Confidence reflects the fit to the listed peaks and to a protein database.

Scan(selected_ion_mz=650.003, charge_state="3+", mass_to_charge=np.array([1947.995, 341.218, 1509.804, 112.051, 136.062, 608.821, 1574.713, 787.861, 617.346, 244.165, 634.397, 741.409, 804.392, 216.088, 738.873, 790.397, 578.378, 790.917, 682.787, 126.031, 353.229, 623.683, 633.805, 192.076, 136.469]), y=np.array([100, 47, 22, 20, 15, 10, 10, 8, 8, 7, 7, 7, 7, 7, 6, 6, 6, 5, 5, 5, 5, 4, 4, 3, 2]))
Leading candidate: RPVPKPDEIDS(+79.97)PPVPPK
Confidence: 90%
Could also be: n/a
Formula: C85H139N22O28P; Calculated monoisotopic mass: 1946.9867 Da; Organism: Exaiptasia diaphana; Order taken from the database: R1-V3, P4-K5, P6-S11, P12-V14, P16-K17
Labelled peaks:
244.165 y2
341.218 y3
353.229 b3
578.378 b5
608.821 b11-H3PO4++
617.346 p-H3PO4+++
634.397 y6
804.392 b14++
1509.804 b14-H3PO4
1947.995 p

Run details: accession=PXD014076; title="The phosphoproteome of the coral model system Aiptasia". Organism of origin: Exaiptasia diaphana. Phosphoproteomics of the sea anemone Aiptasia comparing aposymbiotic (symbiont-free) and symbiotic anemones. Experimental condition: material: whole anemones; extract: TiO2 phosphopeptide enrichment after high pH fractionation. Cleavage enzyme: trypsin. These are deconvoluted peaks, so an ion of higher charge, the precursor included, can appear at its 1+ m/z.